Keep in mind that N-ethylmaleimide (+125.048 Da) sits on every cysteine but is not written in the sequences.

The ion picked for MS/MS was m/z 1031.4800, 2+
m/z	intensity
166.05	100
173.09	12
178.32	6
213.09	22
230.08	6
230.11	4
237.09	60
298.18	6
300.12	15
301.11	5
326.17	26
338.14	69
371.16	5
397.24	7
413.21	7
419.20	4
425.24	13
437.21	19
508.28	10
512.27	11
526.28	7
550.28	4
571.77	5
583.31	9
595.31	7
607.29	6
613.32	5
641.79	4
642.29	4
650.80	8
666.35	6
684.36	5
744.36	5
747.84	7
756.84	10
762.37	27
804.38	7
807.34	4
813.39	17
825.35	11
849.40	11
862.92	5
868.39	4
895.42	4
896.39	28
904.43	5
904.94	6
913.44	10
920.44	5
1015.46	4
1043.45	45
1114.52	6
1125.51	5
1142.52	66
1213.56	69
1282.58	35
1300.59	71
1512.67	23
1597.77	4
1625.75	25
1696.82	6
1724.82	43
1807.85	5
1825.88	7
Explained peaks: 166.05 y(1); 173.09 y(2)-CH4SO; 213.09 internal PD; 230.08 b(2); 237.09 y(2); 300.12 internal SPD; 301.11 b(3); 326.17 internal PDL; 338.14 y(3); 371.16 internal ASPD; 413.21 internal SPDL; 419.20 y(4)-H2O; 425.24 internal PDLV; 437.21 y(4); 526.28 internal PDLVT; 571.77 b(11)++; 607.29 b(12)++; 641.79 b(13)-H2O++; 642.29 b(13)-H2O++ iso1; 650.80 b(13)++; 744.36 y(7)-H2O; 747.84 b(15)-H2O++; 756.84 b(15)++; 762.37 y(7); 804.38 b(16)-H2O++; 807.34 b(8)-H2O; 813.39 b(16)++; 825.35 b(8); 849.40 y(8); 862.92 b(17)++; 868.39 a(9); 896.39 b(9); 904.43 b(18)-H2O++; 904.94 b(18)-H2O++ iso1; 913.44 b(18)++; 920.44 y(9); 1015.46 a(10); 1043.45 b(10); 1114.52 a(11); 1125.51 b(11)-NH3; 1142.52 b(11); 1213.56 b(12); 1282.58 b(13)-H2O; 1300.59 b(13); 1512.67 b(15); 1597.77 a(16); 1625.75 b(16); 1724.82 b(17); 1807.85 b(18)-H2O; 1825.88 b(18)
Proposed sequence: NDANTATHAFVASPDLVTAM[Oxidation], 99%
Explained intensity: 91%; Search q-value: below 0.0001; Measured neutral mass: 2060.945 Da

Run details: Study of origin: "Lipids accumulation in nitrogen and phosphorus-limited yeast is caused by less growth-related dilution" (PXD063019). Organisms in this study: Yarrowia lipolytica and Rhodotorula toruloides. Protein cleavage by trypsin. Peptide fragmentation: HCD.